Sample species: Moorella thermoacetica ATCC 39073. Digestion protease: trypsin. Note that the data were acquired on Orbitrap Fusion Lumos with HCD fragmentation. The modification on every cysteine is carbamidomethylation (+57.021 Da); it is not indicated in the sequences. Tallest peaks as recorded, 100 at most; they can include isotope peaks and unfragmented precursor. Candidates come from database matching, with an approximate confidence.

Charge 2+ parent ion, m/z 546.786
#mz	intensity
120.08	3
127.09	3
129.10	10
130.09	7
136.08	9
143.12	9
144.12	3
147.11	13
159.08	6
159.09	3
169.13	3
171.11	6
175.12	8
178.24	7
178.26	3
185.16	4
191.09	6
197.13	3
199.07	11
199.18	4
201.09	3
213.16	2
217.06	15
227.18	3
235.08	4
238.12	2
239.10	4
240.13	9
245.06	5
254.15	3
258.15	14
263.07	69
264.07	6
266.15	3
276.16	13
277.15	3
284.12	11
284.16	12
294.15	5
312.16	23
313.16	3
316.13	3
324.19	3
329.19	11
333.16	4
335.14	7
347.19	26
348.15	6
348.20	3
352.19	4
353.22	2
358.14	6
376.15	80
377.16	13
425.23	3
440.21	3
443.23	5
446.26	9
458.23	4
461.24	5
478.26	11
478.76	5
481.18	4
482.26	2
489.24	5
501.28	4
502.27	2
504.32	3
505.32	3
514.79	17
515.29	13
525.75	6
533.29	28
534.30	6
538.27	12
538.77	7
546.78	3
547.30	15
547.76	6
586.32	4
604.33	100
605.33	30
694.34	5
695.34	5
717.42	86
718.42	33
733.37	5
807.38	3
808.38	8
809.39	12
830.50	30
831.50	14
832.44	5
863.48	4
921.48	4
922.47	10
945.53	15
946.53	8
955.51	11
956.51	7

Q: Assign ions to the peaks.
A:
  147.11 y1 +K
  276.16 y2 +E
  347.19 y3 +A
  446.26 y4 +V
  533.29 y5 +S
  604.33 y6 +A
  717.42 y7 +I
  830.50 y8 +L
  945.53 y9 +D
  263.07 b2 +M[+15.9949]D
  376.15 b3 +L
  489.24 b4 +I
  129.10 y1-H2O
  130.09 y1-NH3
  258.15 y2-H2O
  329.19 y3-H2O
  586.32 y6-H2O
  199.07 b2-CH4SO
  245.06 b2-H2O
  312.16 b3-CH4SO
  358.14 b3-H2O
  235.08 a2
  461.24 a4
  514.79 precursor-CH4SO²⁺
  538.27 precursor-NH3²⁺
  546.78 precursor²⁺
  143.12 int(VA-CO)
  159.08 int(AS)
  171.11 int(VA)
  199.18 int(LI-CO)
  201.09 int(AE)
  227.18 int(LI)
  264.07 b2 isotope
  313.16 b3-CH4SO isotope
  348.20 y3 isotope
  377.16 b3 isotope
  515.29 precursor-CH4SO²⁺ isotope
  534.30 y5 isotope
  538.77 precursor-NH3²⁺ isotope
  605.33 y6 isotope
  718.42 y7 isotope
  831.50 y8 isotope
  946.53 y9 isotope

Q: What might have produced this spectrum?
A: M[+15.9949]DLIASVAEK 99%

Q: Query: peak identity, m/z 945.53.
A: mz=945.53; ion=y9; description=the last 9 residues (DLIASVAEK), charge 1+

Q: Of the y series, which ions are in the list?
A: y1, y2, y3, y4, y5, y6, y7, y8 and y9.

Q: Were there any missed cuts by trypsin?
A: No missed cleavages.

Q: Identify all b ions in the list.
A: b2, b3 and b4.